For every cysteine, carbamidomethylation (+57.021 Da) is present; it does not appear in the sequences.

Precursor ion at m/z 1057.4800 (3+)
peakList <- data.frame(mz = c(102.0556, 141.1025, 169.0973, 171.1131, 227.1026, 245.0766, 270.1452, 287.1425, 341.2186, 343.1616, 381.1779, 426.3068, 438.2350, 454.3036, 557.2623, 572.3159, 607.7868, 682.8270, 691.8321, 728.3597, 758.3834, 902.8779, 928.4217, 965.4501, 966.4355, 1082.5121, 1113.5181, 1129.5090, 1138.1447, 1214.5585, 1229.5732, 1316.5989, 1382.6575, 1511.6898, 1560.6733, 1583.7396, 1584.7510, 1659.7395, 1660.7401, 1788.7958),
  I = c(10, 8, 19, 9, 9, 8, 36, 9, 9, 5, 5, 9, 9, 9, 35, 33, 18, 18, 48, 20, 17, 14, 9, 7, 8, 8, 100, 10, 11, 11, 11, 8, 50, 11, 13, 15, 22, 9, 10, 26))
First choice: (+42.01)-MIGPMRPEQFSDEVEPATPEEGEPATQR, very likely, 90%
Modified residues: acetylation on the N-terminus | Chemical formula: C134H208N36O49S2 | Theoretical neutral mass: 3169.4332 Da | Precursor error: -4.7 ppm | Explained intensity: 78% | Bonds covered: 11 of 27 | Order not shown by the fragments: M1-I2, G3-R6, P7-Q9, S11-E13, P16-A17, P19-E21, G22-E23, P24-R28
Fragment ions:
1113.5181  y10
1382.6575  y13
691.8321  y13++
270.1452  internal-PAT
557.2623  y10++
572.3159  y5
1788.7958  b15
728.3597  b6
169.0973  internal-PA
682.8270  y13-H2O++
607.7868  y11++
758.3834  y7
1560.6733  b13
1214.5585  y11
1229.5732  b10
1511.6898  y14
1660.7401  b14 iso1
102.0556  imm E
287.1425  b2
171.1131  internal-IG
1659.7395  b14
227.1026  internal-PE
245.0766  internal-DE
1082.5121  b9
141.1025  internal-PA-CO

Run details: Sample source (organism): Homo sapiens. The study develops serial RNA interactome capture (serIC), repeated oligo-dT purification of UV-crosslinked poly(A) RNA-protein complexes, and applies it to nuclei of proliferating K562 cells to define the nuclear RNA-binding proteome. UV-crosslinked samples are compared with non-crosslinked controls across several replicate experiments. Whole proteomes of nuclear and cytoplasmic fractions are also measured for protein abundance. Sample conditions: strain: K562; material: cytoplasmic fraction; extract: total protein; method: nanoLC-MS/MS Q Exactive Plus, data-dependent. Ion dissociation was performed by HCD.